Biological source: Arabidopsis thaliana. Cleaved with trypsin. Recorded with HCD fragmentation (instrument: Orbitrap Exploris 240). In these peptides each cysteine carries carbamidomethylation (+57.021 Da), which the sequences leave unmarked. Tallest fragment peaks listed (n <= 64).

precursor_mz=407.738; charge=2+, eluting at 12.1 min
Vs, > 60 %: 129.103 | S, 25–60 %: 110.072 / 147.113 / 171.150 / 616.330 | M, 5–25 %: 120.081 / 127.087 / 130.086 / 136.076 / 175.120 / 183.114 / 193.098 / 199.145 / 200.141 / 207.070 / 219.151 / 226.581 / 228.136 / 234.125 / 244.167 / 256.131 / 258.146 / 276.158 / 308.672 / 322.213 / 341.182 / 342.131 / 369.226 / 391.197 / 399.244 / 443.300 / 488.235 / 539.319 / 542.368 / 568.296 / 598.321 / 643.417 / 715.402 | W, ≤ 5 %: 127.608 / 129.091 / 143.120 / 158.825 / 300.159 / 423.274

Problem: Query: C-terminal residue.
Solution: Lysine (K)

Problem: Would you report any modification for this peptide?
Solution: None.

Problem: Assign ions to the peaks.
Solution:
m/z 147.113: y1 +K
m/z 276.158: y2 +E
m/z 488.235: y4 +PD
m/z 616.330: y5 +K
m/z 308.672: y5++
m/z 715.402: y6 +V
m/z 199.145: b2 +VV
m/z 539.319: b5 +KPD
m/z 129.103: y1-H2O
m/z 130.086: y1-NH3
m/z 258.146: y2-H2O
m/z 598.321: y5-H2O
m/z 300.159: y5-NH3++
m/z 171.150: a2
m/z 341.182: internal KPD
m/z 342.131: internal PDE

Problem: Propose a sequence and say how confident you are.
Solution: VVKPDEK
Match confidence: near certain, 98%

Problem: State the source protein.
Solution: Small ribosomal subunit protein cS23z (At1g68590, Q9SX22), residues 76 to 82.

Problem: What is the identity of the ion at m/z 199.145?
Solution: The ion observed at m/z 199.145 is b2. It represents the first 2 residues (VV), charge 1+.